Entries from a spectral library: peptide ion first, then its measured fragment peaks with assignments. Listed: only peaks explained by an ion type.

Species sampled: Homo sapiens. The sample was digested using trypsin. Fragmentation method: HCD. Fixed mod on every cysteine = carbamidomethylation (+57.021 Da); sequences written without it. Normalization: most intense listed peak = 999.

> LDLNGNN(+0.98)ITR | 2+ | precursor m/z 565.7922
158.092 : 103 (y(1)-NH3)
175.118 : 679 (y(1))
187.143 : 999 (IT-CO internal)
201.123 : 623 (a(2))
215.138 : 209 (IT internal)
229.117 : 504 (b(2))
276.166 : 215 (y(2))
389.249 : 432 (y(3))
504.274 : 132 (y(4))
675.339 : 855 (y(6))
772.353 : 144 (y(7)-NH3)
789.383 : 761 (y(7))
Probability correct: 0.98

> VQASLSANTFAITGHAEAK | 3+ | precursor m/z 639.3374
101.071 : 91 (Imm-Q)
102.055 : 117 (Imm-E)
110.072 : 182 (Imm-H)
120.081 : 619 (Imm-F)
129.102 : 259 (y(1)-H2O)
130.086 : 107 (y(1)-NH3)
147.113 : 221 (y(1))
159.077 : 140 (AS internal)
172.108 : 51 (QA-CO internal)
173.092 : 99 (AE-CO internal)
197.129 : 87 (IT-H2O internal)
200.103 : 105 (QA internal)
200.140 : 126 (a(2))
201.087 : 39 (AE internal)
201.124 : 262 (y(2)-NH3)
211.108 : 477 (b(2)-NH3)
215.139 : 132 (IT internal)
216.098 : 121 (NT internal)
218.151 : 228 (y(2))
228.135 : 999 (b(2))
270.144 : 42 (SLS-H2O internal)
273.120 : 44 (SAN internal)
287.135 : 91 (QAS internal)
288.156 : 39 (SLS internal)
299.172 : 173 (b(3))
347.194 : 80 (y(3))
359.193 : 46 (ASLS internal)
367.173 : 41 (TGHA internal)
368.193 : 51 (b(4)-H2O)
374.169 : 50 (SANT internal)
386.205 : 38 (b(4))
418.231 : 222 (y(4))
555.289 : 161 (y(5))
612.311 : 339 (y(6))
630.326 : 46 (y(12)++)
665.839 : 43 (y(13)++)
695.346 : 52 (y(7)-H2O)
700.847 : 45 (y(14)-NH3++)
709.356 : 118 (y(14)++)
713.358 : 863 (y(7))
754.369 : 41 (b(8)-NH3)
809.418 : 44 (y(16)++)
826.442 : 597 (y(8))
836.421 : 51 (y(17)-NH3++)
897.480 : 960 (y(9))
1044.549 : 584 (y(10))
1145.600 : 335 (y(11))
1242.611 : 88 (y(12)-NH3)
1259.648 : 246 (y(12))
1313.647 : 39 (y(13)-NH3)
1330.677 : 137 (y(13))
1400.672 : 39 (y(14)-NH3)
1417.708 : 194 (y(14))
Probability correct: 0.99

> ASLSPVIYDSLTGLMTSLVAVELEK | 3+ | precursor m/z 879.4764
185.092 : 117 (SP internal)
197.129 : 554 (PV internal)
201.124 : 577 (SL internal)
215.138 : 121 (LT internal)
229.118 : 85 (VE internal)
233.096 : 122 (MT internal)
243.133 : 127 (EL internal)
254.150 : 436 (b(3)-H2O)
258.143 : 160 (y(2)-H2O)
272.162 : 101 (b(3))
276.156 : 90 (y(2))
284.162 : 123 (SPV internal)
300.154 : 113 (AVE internal)
310.214 : 173 (PVI internal)
341.179 : 107 (b(4)-H2O)
342.203 : 127 (VEL internal)
359.194 : 585 (b(4))
389.239 : 367 (y(3))
397.247 : 95 (LSPV internal)
500.276 : 125 (y(4)-H2O)
518.284 : 621 (y(4))
555.312 : 112 (b(6))
588.305 : 125 (PVIYD internal)
617.349 : 494 (y(5))
650.384 : 134 (b(7)-H2O)
668.397 : 346 (b(7))
688.387 : 737 (y(6))
787.456 : 999 (y(7))
900.543 : 553 (y(8))
987.575 : 765 (y(9))
1088.620 : 665 (y(10))
1219.645 : 479 (y(11))
1304.650 : 154 (b(13))
1389.740 : 137 (y(13))
Probability correct: 0.99

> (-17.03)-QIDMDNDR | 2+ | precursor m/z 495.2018
112.087 : 12 (Imm-R-NH3)
158.092 : 36 (y(1)-NH3)
175.118 : 343 (y(1))
197.128 : 567 (a(2))
219.079 : 241 (DM-CO internal)
225.123 : 187 (b(2))
247.074 : 69 (DM internal)
272.135 : 11 (y(2)-H2O)
273.119 : 39 (y(2)-NH3)
290.145 : 123 (y(2))
325.632 : 23 (y(5)++)
340.149 : 271 (b(3))
362.102 : 28 (DMD internal)
386.178 : 21 (y(3)-H2O)
387.161 : 80 (y(3)-NH3)
404.187 : 525 (y(3))
453.179 : 12 (b(4)-H2O)
501.202 : 41 (y(4)-H2O)
502.188 : 98 (y(4)-NH3)
519.214 : 999 (y(4))
632.244 : 21 (y(5)-H2O)
633.231 : 36 (y(5)-NH3)
650.254 : 243 (y(5))
747.270 : 35 (y(6)-H2O)
765.278 : 118 (y(6))
Probability correct: 0.99

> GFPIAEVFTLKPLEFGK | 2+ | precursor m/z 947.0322
177.103 : 67 (a(2))
183.149 : 531 (PI-CO internal)
204.134 : 184 (y(2))
211.144 : 358 (PI internal)
282.182 : 321 (PIA internal)
302.150 : 414 (b(3))
351.202 : 340 (y(3))
387.240 : 50 (a(4))
411.223 : 471 (PIAE internal)
415.232 : 78 (b(4))
458.274 : 104 (a(5))
462.235 : 53 (y(4)-H2O)
480.247 : 90 (y(4))
486.276 : 59 (b(5))
487.255 : 57 (PLEF internal)
510.294 : 192 (PIAEV internal)
615.318 : 209 (b(6))
657.365 : 58 (PIAEVF internal)
686.391 : 62 (a(7))
690.384 : 999 (y(6))
714.382 : 190 (b(7))
818.475 : 443 (y(7))
844.987 : 728 (y(15)++)
931.559 : 179 (y(8))
1032.607 : 334 (y(9))
1179.681 : 739 (y(10))
1278.752 : 350 (y(11))
1407.791 : 300 (y(12))
1478.851 : 350 (y(13))
Probability correct: 0.99